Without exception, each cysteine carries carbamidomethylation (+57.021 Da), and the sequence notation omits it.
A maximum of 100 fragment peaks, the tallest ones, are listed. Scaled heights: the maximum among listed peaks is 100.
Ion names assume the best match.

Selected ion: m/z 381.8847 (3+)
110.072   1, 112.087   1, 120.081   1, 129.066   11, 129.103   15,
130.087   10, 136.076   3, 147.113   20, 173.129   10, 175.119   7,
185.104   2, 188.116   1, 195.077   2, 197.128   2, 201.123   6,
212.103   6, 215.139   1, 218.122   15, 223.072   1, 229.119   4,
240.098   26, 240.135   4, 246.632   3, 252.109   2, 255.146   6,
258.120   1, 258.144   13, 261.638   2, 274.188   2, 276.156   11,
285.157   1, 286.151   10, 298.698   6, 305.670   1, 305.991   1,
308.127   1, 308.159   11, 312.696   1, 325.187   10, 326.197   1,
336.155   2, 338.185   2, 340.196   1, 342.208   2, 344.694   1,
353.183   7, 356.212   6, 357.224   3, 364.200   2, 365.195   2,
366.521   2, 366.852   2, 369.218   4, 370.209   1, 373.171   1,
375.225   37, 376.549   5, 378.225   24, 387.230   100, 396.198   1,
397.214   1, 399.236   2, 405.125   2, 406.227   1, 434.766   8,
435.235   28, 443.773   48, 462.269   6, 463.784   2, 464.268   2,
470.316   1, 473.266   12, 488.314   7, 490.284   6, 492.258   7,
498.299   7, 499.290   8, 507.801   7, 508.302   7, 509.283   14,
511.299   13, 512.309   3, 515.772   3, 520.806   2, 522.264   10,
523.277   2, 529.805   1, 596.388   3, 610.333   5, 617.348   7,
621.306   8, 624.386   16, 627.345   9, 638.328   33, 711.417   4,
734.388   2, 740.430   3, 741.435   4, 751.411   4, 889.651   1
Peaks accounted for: 147.113 y(1)+ +K | 276.156 y(2)+ +E | 375.225 y(3)+ +V | 188.116 y(3)++ | 488.314 y(4)+ +L | 617.348 y(5)+ +E | 387.230 y(6)++ +R | 443.773 y(7)++ +I | 507.801 y(8)++ +Q | 129.103 y(1)-H2O+ | 130.087 y(1)-NH3+ | 258.144 y(2)-H2O+ | 378.225 y(6)-H2O++ | 434.766 y(7)-H2O++ | 499.290 y(8)-NH3++ | 240.098 b(2)-H2O+ | 353.183 b(3)-H2O+ | 509.283 b(4)-H2O+ | 255.146 b(4)-H2O++ | 638.328 b(5)-H2O+ | 751.411 b(6)-H2O+ | 201.123 internal-VE-CO | 229.119 internal-VE | 286.151 internal-RE | 399.236 internal-IRE | 112.087 immonium R-NH3 | 508.302 y(8)++ isotope
ID: EQIRELVEK
Confidence in the match: very strong, 99%
Modified residues: none; Chemical formula: C49H86N14O17; Calculated mass: 1142.6295 Da; Error: +2.4 ppm; Bond coverage: 8 of 8; From protein: TSC22 domain family protein 3 (TSC22D3, Q99576); Taxon: Homo sapiens

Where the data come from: The sample under study is from Homo sapiens. Peptides were produced with trypsin as the protease. Method used for fragmentation: HCD.